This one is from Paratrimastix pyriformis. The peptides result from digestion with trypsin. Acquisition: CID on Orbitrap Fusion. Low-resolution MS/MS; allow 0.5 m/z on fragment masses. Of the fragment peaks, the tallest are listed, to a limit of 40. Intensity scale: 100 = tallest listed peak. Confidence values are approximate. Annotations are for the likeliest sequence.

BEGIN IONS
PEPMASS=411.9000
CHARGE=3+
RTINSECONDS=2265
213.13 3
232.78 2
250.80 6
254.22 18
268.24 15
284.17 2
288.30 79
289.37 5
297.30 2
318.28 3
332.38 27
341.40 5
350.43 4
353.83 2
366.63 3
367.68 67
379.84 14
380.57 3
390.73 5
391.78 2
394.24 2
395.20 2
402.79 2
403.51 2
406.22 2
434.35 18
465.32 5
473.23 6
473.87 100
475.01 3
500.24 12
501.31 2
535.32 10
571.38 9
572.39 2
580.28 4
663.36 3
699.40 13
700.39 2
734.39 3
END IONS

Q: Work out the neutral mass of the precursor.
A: Evaluating 3 × (m/z − 1.00728) gives 1232.678 Da.

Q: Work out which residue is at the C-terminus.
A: That is arginine (R).

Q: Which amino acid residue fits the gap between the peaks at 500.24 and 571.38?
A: The residue matching the gap of 71.14 is alanine (A), residue mass 71.04.

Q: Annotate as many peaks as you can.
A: 232.78 [b2^2+], 250.80 [y4^2+], 268.24 [b3^2+], 288.30 [y2], 332.38 [b4^2+], 350.43 [y6^2+], 367.68 [b5^2+], 434.35 [y8^2+], 473.87 [b7^2+], 500.24 [y4], 501.31 [y4 iso1], 535.32 [b3], 571.38 [y5], 572.39 [y5 iso1], 663.36 [b4], 699.40 [y6], 700.39 [y6 iso1], 734.39 [b5]

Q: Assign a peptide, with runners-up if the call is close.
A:
- (tmt)-HPAQAPDIR (prob. 99%)

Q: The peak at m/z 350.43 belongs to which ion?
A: Assignment for m/z 350.43: y6^2+, i.e. the last 6 residues (QAPDIR), charge 2+.

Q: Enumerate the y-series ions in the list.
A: y2, y4, y5, y6 and y8.

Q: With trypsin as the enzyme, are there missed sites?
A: There are none.